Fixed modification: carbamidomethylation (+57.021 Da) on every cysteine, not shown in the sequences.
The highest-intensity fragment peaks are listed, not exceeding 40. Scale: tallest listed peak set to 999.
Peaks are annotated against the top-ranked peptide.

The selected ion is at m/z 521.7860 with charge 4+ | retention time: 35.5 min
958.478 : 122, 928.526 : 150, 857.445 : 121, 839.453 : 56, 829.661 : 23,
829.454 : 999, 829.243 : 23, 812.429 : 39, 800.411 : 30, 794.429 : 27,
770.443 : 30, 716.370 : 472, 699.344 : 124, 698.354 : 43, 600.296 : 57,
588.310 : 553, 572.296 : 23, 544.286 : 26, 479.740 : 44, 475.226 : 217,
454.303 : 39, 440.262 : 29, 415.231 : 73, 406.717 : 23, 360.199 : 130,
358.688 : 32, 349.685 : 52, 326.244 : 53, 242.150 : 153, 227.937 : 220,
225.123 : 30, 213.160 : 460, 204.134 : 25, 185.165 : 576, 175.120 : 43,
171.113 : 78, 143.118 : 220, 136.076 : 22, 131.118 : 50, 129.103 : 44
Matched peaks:
129.10 y1-H2O
143.12 a2
171.11 b2
204.13 y2
242.15 b3
440.26 y4
479.74 y9(2+)
600.30 y5
770.44 b8
800.41 y7
958.48 y9
Peptide: AVATLKGEGLSVTGTVCHVGK
Confidence: good, 90%
PTMs: only the fixed ones | Monoisotopic mass: 2083.1096 Da | Explained intensity: 15% | Backbone bonds with an ion: 8 of 20 | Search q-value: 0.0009 | Stretches of unproven order: A1-V2, T4-E8, G9-V12, T13-G14, T15-V16, H18-V19, G20-K21
Likely co-fragmented peptide: IVLQIDNAR, charge 2, m/z 521.31; its peaks: y1 175.12, b2 213.16, b3 326.24, y3 360.20, b4 454.30, y4 475.23, y5 588.31, y6 716.37, y7 829.45, y8 928.53

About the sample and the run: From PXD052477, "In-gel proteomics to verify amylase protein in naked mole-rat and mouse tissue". Organisms in this study: Mus musculus and Heterocephalus glaber. Recorded for this sample: extract: in-gel tryptic digest. The protease used was trypsin. The spectra come from Orbitrap Exploris 480, and fragmentation was by HCD.